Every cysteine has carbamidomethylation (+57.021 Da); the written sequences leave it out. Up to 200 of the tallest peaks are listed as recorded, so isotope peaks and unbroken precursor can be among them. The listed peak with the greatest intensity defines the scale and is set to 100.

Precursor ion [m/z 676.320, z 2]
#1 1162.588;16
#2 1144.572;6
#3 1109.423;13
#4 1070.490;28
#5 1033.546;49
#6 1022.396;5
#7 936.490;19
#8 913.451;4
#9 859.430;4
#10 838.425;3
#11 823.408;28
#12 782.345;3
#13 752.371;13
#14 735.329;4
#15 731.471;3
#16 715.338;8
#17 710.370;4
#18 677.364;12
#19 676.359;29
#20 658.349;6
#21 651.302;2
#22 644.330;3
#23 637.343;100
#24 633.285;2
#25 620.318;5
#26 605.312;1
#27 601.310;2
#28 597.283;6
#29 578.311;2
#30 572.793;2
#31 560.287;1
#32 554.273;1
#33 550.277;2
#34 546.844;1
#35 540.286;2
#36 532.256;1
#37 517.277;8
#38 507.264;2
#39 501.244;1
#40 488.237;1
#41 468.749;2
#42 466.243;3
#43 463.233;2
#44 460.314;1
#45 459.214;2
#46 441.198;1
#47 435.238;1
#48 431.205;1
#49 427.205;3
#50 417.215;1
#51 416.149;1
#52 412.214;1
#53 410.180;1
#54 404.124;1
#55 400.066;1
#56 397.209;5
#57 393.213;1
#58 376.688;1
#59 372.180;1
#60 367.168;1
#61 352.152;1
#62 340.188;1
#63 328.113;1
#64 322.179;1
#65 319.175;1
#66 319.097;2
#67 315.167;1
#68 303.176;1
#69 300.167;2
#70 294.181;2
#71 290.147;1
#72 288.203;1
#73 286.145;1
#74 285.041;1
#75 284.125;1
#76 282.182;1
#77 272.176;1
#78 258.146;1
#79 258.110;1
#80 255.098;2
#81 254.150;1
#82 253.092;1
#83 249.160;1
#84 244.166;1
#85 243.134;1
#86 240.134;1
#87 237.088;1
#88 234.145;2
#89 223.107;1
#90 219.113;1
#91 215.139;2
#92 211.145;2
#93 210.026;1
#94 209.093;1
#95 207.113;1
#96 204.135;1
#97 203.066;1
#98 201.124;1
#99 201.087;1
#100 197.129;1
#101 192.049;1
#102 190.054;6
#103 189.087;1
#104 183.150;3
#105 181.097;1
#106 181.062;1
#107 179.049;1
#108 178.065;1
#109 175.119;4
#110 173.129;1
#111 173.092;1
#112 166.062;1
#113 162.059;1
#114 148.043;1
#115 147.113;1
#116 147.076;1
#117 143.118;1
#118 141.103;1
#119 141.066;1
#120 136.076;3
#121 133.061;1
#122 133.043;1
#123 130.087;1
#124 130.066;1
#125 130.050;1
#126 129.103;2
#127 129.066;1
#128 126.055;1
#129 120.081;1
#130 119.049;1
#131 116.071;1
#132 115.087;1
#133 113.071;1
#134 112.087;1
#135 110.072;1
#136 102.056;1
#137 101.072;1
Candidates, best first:
- [+42.0106]-M[+15.9949]EPLADPLHDR (confidence 99%)
Modified residues: acetylation on the N-terminus and oxidation on M1
Calculated mass: 1350.6238 Da
Bonds covered: 10 of 10
Measured neutral mass: 1350.625 Da
Order taken from the database: none
Assigned peaks: immonium E at 102.056, immonium H at 110.072, immonium R-NH3 at 112.087, a1 at 162.059, y1 at 175.119, int. PL-CO at 183.150, b1 at 190.054, int. PL at 211.145, int. HD at 253.092, b2-CH4SO at 255.098, int. PLA at 282.182, int. ADP at 284.125, y2 at 290.147, b2 at 319.097, y5^2+ at 319.175, int. EPL-H2O at 322.179, int. EPL at 340.188, b3-CH4SO at 352.152, y6^2+ at 376.688, int. PLAD at 397.209, y3-NH3 at 410.180, b3 at 416.149, y3 at 427.205, int. DPLH at 463.233, y8^2+ at 468.749, y9^2+ at 517.277, y4 at 540.286, y10-H2O^2+ at 572.793, y5-NH3 at 620.318, y5 at 637.343, b6-CH4SO at 651.302, y6 at 752.371, y7 at 823.408, y8 at 936.490, y9 at 1033.546, y10-H2O at 1144.572, y10 at 1162.588

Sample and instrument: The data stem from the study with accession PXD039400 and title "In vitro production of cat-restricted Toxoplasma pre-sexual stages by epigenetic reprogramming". Organisms in this study: Homo sapiens and Toxoplasma gondii RH. Sample details: strain: RH AP2XII-1 mAID / AP2XI-2 mAID; material: infected human foreskin fibroblast cells; genotype: AP2XII-1 and AP2XI-2 conditional double knockdown (auxin-inducible degron); treatment: indole-3-acetic acid (AP2 depletion); time: 48 h; medium: DMEM with 10% fetal bovine serum. Digested with trypsin. Instrument: Q Exactive HF.